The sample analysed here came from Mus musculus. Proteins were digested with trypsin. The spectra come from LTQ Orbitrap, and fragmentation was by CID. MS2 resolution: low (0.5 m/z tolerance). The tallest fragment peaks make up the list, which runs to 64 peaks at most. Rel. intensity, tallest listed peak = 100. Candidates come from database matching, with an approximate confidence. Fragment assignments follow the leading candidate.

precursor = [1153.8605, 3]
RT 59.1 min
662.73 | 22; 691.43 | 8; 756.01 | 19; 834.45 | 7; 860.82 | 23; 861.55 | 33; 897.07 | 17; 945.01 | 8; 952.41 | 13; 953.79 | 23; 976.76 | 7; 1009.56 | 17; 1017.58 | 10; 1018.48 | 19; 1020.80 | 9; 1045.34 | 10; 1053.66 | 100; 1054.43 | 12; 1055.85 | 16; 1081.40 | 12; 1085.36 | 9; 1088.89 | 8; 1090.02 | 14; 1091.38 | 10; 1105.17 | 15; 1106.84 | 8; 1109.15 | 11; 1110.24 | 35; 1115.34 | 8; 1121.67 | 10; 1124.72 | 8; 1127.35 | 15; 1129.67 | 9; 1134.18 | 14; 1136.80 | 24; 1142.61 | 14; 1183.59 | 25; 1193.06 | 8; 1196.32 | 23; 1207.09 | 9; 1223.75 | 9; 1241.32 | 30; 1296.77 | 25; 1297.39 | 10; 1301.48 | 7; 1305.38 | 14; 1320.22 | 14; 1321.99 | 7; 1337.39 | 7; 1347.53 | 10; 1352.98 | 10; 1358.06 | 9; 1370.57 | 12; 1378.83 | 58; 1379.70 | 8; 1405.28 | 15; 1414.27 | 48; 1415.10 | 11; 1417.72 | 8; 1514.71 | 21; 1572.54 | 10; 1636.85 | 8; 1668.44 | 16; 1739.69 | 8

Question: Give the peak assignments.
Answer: 662.73 (y11^2), 691.43 (y6), 860.82 (y14^2), 861.55 (b16-18^2), 945.01 (y16-18^2), 952.41 (y8), 953.79 (y16^2), 1053.66 (y18^2), 1081.40 (y9), 1110.24 (y19^2), 1183.59 (y20^2), 1196.32 (y10), 1241.32 (b11 or y21^2), 1305.38 (y22^2), 1337.39 (b12-17), 1378.83 (y23^2), 1414.27 (y24^2), 1514.71 (y26^2), 1668.44 (b15), 1739.69 (b16)

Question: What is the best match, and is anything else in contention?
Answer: {"STENSNAFQDFLAQDAPLWKDENFEAQTSR": 0.99}

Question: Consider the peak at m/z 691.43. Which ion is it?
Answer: It is y6 at m/z 691.43: the last 6 residues (EAQTSR), charge 1+.